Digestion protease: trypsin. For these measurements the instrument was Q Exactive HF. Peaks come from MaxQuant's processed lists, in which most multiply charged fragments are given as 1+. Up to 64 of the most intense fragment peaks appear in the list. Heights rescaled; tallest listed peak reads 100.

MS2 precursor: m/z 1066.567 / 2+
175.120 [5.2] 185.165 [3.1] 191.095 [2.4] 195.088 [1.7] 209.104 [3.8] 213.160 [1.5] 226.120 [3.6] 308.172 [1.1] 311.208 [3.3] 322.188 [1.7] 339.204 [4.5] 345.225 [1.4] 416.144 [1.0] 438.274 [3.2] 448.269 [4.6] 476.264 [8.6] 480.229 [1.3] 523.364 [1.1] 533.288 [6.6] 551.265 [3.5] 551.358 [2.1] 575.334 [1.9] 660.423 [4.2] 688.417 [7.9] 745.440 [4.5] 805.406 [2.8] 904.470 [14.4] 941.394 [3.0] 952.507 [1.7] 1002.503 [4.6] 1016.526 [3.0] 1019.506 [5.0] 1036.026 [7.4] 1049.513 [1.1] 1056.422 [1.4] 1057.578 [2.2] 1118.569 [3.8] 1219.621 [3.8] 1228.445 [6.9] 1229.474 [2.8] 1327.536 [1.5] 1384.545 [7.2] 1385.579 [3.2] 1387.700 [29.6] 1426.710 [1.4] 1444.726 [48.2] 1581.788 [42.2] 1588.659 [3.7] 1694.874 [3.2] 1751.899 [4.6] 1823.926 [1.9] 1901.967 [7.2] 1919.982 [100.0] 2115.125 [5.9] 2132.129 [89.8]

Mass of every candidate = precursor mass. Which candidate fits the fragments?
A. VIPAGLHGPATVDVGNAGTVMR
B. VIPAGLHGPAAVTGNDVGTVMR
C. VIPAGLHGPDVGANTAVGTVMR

Answer: A

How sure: 99%
Peak labels:
175.120	y1
805.406	y8
904.470	y9
1019.506	y10
1118.569	y11
1219.621	y12
1387.700	y14
1444.726	y15
1581.788	y16
1694.874	y17
1751.899	y18
1919.982	y20
213.160	b2
438.274	b5
551.358	b6
688.417	b7
745.440	b8
1426.710	y15-H2O
1901.967	y20-H2O
185.165	a2
523.364	a6
660.423	a7
1057.578	precursor-H2O++
2132.129	precursor
195.088	internal-HG
226.120	internal-PAG
308.172	internal-GLH
339.204	internal-IPAG
476.264	internal-PAGLH
533.288	internal-PAGLHG